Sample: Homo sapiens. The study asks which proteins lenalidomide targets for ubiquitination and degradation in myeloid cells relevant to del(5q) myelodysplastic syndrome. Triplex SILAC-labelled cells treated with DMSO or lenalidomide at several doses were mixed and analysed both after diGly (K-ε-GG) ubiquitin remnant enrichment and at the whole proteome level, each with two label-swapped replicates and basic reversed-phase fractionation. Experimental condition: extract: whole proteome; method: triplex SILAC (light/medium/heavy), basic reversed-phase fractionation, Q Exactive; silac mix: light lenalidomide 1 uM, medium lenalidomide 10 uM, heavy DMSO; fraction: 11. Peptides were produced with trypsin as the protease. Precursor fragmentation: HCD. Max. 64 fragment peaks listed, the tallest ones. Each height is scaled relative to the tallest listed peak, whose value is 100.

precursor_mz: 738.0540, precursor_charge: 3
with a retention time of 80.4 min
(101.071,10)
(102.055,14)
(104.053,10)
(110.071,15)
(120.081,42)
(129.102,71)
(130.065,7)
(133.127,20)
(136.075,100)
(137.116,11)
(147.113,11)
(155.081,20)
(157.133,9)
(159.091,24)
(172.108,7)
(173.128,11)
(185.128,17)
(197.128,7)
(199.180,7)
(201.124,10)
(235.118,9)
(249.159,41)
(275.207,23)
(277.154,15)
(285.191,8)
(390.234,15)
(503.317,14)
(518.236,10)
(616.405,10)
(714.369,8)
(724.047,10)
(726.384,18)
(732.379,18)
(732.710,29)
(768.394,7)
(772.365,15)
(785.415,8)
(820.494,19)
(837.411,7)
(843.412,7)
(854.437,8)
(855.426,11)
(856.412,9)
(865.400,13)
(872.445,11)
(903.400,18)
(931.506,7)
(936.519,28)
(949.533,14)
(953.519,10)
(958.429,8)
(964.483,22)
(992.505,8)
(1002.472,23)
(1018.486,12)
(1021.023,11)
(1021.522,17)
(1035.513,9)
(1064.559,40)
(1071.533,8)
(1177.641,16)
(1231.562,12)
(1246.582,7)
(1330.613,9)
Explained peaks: 147.113 y1 +K | 275.207 y2 +K | 390.234 y3 +D | 503.317 y4 +L | 616.405 y5 +L | 820.494 y7 +GF | 949.533 y8 +E | 1064.559 y9 +D | 1177.641 y10 +L | 714.369 y12^2 +SY | 964.483 y18^2 | 1021.023 y19^2 +L | 172.108 b1 +(carb)-K | 285.191 b2 +L | 785.415 b8 | 872.445 b9 +S | 1035.513 b10 +Y | 855.426 b16^2 | 129.102 y1-H2O | 768.394 b8-NH3 | 854.437 b9-H2O | 1018.486 b10-NH3 | 1246.582 b12-NH3 | 732.379 precursor-NH3^3 | 157.133 int. LA-CO | 173.128 int. SL-CO | 185.128 int. LA | 201.124 int. SL | 249.159 int. YL-CO | 277.154 int. YL | 102.055 immonium E | 120.081 immonium F | 136.075 immonium Y | 732.710 precursor-NH3^3 isotope | 1021.522 y19^2 isotope
Best candidate: (carb)-KLGGSLADSYLDEGFLLDKK 99%
Mods: carbamylation on the N-terminus; Theoretical neutral mass: 2211.1423 Da; Precursor error: -1.0 ppm; Matched intensity: 66%; Cleavages seen: 13 of 19; From protein: T-complex protein 1 subunit beta (CCT2, P78371); Location: 204-223; Precursor neutral mass: 2211.140 Da